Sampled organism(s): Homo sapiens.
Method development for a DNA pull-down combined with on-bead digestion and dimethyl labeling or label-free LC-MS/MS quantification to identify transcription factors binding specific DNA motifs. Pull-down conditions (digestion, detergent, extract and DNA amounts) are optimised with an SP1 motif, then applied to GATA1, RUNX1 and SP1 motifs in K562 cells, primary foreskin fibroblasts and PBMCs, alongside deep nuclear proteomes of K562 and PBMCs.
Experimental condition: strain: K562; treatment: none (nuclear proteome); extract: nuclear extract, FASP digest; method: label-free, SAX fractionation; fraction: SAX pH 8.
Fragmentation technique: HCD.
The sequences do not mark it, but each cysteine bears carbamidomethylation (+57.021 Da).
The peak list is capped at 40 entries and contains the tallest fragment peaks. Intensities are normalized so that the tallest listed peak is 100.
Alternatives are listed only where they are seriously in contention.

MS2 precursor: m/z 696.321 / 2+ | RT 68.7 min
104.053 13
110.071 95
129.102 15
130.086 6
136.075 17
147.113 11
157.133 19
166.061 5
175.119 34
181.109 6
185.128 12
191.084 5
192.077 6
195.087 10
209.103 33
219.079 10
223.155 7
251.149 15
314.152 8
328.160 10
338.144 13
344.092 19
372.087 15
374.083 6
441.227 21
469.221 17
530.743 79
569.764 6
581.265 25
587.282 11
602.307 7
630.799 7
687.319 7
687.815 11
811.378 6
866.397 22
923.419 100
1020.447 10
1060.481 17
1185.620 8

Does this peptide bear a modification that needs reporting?
The answer is no.

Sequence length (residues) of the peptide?
Number of residues: 12.

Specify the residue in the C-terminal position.
Arginine [R].

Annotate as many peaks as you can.
104.05 immonium M, 110.07 immonium H, 136.08 immonium Y, 175.12 y1+, 191.08 a2+, 195.09 int. HG, 219.08 b2+, 223.16 int. LH-CO, 251.15 int. LH, 314.15 b3-H2O+, 441.23 a4+, 469.22 b4+, 530.74 y9++, 581.27 y4+, 587.28 y10++, 630.80 y11++, 687.32 p-H2O++, 687.82 p-H2O++ isotope, 811.38 b8+, 866.40 y7+, 923.42 y8+, 1060.48 y9+

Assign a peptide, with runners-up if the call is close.
MSLHGGIDQYDR, high

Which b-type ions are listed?
b2, b4 and b8.